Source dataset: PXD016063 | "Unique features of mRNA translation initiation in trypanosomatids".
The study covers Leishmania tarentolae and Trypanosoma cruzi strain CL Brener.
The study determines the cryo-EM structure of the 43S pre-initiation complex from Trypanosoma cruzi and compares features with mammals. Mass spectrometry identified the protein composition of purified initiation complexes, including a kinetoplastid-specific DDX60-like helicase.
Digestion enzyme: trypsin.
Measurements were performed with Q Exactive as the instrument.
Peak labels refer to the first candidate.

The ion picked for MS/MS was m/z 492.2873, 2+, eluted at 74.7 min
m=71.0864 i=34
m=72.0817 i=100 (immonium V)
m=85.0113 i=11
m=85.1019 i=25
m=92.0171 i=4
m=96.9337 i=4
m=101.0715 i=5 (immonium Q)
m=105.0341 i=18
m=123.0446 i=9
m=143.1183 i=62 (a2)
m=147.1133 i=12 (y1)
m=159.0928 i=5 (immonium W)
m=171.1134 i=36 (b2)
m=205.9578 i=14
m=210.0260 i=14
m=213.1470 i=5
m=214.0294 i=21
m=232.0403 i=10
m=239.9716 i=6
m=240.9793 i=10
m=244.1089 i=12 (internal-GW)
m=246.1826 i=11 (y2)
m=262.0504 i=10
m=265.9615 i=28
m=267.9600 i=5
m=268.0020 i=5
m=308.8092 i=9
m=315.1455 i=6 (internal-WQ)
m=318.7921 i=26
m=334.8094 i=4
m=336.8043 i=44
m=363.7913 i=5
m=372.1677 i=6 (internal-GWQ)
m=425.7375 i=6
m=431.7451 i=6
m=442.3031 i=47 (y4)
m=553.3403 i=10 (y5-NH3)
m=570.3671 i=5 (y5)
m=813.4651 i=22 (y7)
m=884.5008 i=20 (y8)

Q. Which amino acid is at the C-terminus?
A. That is lysine (K).

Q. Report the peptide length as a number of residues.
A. It contains 9 residues.

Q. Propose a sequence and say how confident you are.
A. VAGWQPVVK - 99%